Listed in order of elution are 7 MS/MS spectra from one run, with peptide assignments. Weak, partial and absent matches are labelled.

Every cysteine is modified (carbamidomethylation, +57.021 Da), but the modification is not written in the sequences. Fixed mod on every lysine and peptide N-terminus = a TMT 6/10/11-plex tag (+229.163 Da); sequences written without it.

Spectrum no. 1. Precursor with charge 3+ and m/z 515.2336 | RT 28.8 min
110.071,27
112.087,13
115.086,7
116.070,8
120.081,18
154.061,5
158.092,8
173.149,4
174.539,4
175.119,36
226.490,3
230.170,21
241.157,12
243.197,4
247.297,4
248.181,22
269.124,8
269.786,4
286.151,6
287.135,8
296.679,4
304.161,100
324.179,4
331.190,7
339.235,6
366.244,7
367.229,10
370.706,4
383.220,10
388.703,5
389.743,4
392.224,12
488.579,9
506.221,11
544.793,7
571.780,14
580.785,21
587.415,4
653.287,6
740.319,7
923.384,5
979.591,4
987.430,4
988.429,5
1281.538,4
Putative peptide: HRS[Phospho]NSFSDER (0.98)
Annotation: 304.161 [y2], 175.119 [y1], 110.071 [immonium H], 230.170 [tag ion], 120.081 [immonium F], 571.780 [b8-H3PO4 2+], 112.087 [immonium R-NH3], 506.221 [y4], 367.229 [b1], 158.092 [y1-NH3], 287.135 [y2-NH3], 740.319 [y6], 339.235 [a1], 653.287 [y5], 286.151 [y2-H2O], 923.384 [y8-H3PO4], 296.679 [b3-H3PO4 2+]

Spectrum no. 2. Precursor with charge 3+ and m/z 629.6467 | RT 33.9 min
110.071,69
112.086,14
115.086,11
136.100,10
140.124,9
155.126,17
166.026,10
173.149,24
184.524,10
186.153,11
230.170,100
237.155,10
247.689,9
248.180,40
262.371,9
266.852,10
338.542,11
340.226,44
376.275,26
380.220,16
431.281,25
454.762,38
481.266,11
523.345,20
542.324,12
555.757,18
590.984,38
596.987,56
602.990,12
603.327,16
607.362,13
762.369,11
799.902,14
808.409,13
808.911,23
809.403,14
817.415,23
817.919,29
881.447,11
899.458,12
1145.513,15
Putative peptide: SRS[Phospho]HSDNDRFK (0.65) or S[Phospho]RSHSDNDRFK (0.20) or SRSHS[Phospho]DNDRFK (0.15)
These differ only in where the modification sits.
Annotation (first sequence): 230.170 [tag ion], 110.071 [immonium H], 596.987 [precursor-H3PO4 3+], 340.226 [y3 2+], 454.762 [y5 2+], 376.275 [y1], 523.345 [y2], 555.757 [b8-H3PO4 2+], 112.086 [immonium R-NH3], 542.324 [b3-H3PO4], 881.447 [b6-H3PO4], 237.155 [b2 2+]

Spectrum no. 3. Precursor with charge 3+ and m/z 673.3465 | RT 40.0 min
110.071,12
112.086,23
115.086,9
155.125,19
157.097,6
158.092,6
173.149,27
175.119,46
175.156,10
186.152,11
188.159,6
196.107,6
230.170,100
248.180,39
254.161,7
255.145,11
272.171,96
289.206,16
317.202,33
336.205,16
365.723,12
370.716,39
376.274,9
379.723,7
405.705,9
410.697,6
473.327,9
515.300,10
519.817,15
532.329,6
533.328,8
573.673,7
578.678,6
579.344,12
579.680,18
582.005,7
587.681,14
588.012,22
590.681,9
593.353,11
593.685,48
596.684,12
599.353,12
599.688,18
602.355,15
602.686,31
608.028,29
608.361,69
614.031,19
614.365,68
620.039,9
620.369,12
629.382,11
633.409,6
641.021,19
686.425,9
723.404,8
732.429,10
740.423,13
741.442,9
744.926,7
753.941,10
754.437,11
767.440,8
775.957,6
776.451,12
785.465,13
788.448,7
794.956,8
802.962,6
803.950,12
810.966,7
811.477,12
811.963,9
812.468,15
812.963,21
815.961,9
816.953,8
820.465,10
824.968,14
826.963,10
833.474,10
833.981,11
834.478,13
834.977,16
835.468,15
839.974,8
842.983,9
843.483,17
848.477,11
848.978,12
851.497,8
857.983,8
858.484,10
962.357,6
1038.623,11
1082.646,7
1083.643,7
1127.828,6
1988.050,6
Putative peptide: SPTRS[Phospho]PSVKTS[Phospho]PR (0.95)
Annotation: 230.170 [tag ion], 272.171 [y2], 175.119 [y1], 370.716 [b5-H3PO4 2+], 317.202 [b1], 112.086 [immonium R-NH3], 289.206 [a1], 336.205 [b4 2+], 740.423 [b5-H3PO4], 255.145 [y2-NH3], 515.300 [b3], 741.442 [b10-H3PO4 2+], 1083.643 [y8-H3PO4 isotope], 1082.646 [y8-H3PO4], 254.161 [y2-H2O], 158.092 [y1-NH3], 410.697 [b5-H2O 2+]

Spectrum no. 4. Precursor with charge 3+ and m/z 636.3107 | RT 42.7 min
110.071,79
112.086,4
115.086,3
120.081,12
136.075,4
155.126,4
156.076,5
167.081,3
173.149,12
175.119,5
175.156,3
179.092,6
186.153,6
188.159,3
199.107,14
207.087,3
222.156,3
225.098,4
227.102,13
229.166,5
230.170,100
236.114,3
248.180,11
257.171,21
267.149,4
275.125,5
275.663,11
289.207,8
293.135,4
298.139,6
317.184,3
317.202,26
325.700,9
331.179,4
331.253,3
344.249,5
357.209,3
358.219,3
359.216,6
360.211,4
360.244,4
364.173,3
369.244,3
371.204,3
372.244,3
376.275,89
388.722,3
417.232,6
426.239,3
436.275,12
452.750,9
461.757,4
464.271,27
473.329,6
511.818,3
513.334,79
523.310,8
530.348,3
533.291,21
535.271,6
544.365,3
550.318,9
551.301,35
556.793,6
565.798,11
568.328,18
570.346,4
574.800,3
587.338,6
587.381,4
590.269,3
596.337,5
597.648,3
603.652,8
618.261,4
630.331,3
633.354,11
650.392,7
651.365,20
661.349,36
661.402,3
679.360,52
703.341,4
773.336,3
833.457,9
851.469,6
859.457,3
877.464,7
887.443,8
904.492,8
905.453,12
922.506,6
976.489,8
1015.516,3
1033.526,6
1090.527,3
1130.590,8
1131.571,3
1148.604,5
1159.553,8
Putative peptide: SFSQPEAGGS[Phospho]HHK (0.99)
Annotation: 230.170 [tag ion], 376.275 [y1], 513.334 [y2], 110.071 [immonium H], 679.360 [b4], 661.349 [b4-H2O], 551.301 [b3], 464.271 [b2], 317.202 [b1], 533.291 [b3-H2O], 257.171 [y2 2+], 651.365 [a4], 199.107 [internal PE-CO], 227.102 [internal PE], 120.081 [immonium F], 436.275 [a2], 905.453 [b6], 565.798 [y9-H3PO4 2+], 325.700 [y3 2+], 833.457 [y6-H3PO4], 452.750 [y7-H3PO4 2+], 523.310 [a3], 904.492 [y7-H3PO4], 1159.553 [b10-H3PO4], 603.652 [precursor-H3PO4 3+], 976.489 [b7], 887.443 [b6-H2O], 289.207 [a1], 1130.590 [y9-H3PO4], 650.392 [y3], 877.464 [a6], 298.139 [internal PEA], 417.232 [y6-H3PO4 2+], 275.125 [internal HH], 360.211 [y4-H3PO4 2+], 1090.527 [b9], 317.184 [y3-NH3 2+], 388.722 [y5-H3PO4 2+]

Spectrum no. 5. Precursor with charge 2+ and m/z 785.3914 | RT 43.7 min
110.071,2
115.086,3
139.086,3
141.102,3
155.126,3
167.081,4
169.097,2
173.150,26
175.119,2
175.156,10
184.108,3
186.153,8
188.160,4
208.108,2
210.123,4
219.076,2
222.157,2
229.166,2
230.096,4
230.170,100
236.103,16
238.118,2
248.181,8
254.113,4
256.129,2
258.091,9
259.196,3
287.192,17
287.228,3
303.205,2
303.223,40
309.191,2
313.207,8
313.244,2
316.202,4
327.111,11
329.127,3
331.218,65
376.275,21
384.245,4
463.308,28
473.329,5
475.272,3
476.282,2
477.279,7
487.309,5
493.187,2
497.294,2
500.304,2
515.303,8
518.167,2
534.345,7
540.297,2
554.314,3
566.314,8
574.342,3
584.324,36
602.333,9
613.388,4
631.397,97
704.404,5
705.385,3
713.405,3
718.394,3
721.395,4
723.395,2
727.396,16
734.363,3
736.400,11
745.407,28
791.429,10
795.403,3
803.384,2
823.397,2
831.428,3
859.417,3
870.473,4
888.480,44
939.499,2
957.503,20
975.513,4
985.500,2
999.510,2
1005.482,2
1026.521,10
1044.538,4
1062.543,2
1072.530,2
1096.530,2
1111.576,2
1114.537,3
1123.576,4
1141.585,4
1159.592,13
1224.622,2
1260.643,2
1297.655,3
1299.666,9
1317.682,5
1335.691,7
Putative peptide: TPSS[Phospho]PCPASK (0.95)
Annotation: 230.170 [tag ion], 631.397 [y4], 331.218 [b1], 888.480 [y6], 303.223 [a1], 584.324 [b4-H3PO4], 463.308 [y2], 376.275 [y1], 957.503 [y7-H3PO4], 736.400 [precursor-H3PO4 2+], 791.429 [y5], 258.091 [internal PC], 515.303 [b3], 534.345 [y3], 487.309 [a3], 230.096 [internal PC-CO], 870.473 [y6-H2O], 1141.585 [y9-H3PO4], 613.388 [y4-H2O], 1044.538 [y8-H3PO4], 141.102 [internal PA-CO], 329.127 [internal CPA], 169.097 [internal PA], 256.129 [internal PAS], 497.294 [b3-H2O], 238.118 [internal PAS-H2O], 1096.530 [b9-H3PO4]

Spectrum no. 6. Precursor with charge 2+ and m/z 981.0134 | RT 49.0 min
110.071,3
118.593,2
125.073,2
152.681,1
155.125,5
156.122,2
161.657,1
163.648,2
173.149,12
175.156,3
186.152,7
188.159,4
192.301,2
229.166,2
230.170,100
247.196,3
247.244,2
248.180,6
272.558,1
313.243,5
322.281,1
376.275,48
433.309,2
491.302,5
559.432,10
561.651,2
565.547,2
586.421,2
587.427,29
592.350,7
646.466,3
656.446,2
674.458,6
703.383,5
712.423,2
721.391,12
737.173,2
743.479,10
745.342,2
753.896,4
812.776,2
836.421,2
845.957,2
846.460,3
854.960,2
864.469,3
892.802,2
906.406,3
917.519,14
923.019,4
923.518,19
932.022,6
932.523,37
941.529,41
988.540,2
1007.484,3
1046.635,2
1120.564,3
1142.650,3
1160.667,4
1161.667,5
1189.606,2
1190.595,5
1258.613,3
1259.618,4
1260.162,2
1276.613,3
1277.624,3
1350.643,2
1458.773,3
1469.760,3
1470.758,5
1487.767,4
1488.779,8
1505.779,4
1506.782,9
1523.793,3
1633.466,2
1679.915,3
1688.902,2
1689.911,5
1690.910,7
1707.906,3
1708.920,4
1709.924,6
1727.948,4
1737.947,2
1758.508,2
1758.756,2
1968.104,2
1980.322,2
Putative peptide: KSS[Phospho]LGNDETDK (0.98)
Annotation: 230.170 [tag ion], 376.275 [y1], 587.427 [b1], 721.391 [y4], 559.432 [a1], 743.479 [b3-H3PO4], 592.350 [y3], 674.458 [b2], 932.022 [precursor-H3PO4 2+], 703.383 [y4-H2O], 491.302 [y2], 1487.767 [b10-H3PO4], 1142.650 [b7-H3PO4], 1277.624 [y10-H3PO4 isotope], 646.466 [a2], 1120.564 [y8], 1007.484 [y7], 1276.613 [y10-H3PO4], 836.421 [y5], 656.446 [b2-H2O]

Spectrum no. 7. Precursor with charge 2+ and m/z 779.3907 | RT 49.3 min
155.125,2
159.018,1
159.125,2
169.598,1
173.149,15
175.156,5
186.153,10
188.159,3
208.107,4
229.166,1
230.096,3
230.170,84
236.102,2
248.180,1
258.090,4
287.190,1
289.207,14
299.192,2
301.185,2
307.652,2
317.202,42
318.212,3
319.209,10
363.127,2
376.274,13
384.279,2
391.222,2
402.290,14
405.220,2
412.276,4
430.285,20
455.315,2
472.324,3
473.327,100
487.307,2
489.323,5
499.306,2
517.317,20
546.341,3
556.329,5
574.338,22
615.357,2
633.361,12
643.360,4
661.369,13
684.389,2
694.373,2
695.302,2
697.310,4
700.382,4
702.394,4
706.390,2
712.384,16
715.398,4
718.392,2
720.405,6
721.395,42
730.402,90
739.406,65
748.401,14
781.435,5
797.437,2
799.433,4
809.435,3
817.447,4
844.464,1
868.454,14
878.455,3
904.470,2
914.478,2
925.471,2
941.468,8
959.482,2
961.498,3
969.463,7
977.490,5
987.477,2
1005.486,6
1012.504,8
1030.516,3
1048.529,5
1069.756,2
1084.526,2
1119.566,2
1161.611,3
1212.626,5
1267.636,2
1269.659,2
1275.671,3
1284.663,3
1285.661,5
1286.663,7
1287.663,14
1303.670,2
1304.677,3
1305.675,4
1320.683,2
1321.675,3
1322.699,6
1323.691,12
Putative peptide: SLSGSS[Phospho]PCPK (0.95)
Annotation: 473.327 [y2], 230.170 [tag ion], 317.202 [b1], 574.338 [b4], 430.285 [b2], 517.317 [b3], 289.207 [a1], 402.290 [a2], 661.369 [b5], 376.274 [y1], 633.361 [y3], 556.329 [b4-H2O], 489.323 [a3], 412.276 [b2-H2O], 643.360 [b5-H2O], 799.433 [y5-H3PO4], 258.090 [internal PC], 546.341 [a4], 1030.516 [y8-H3PO4], 230.096 [internal PC-CO], 455.315 [y2-H2O], 499.306 [b3-H2O], 1084.526 [b9-H3PO4], 987.477 [b8-H3PO4]

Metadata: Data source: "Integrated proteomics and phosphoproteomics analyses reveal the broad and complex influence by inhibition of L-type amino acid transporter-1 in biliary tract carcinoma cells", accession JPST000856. Species sampled: Homo sapiens. The sample: strain: HuCCT1; material: biliary tract cancer cells; extract: IMAC phosphopeptide enrichment. Digested with trypsin. Which instrument? Q Exactive.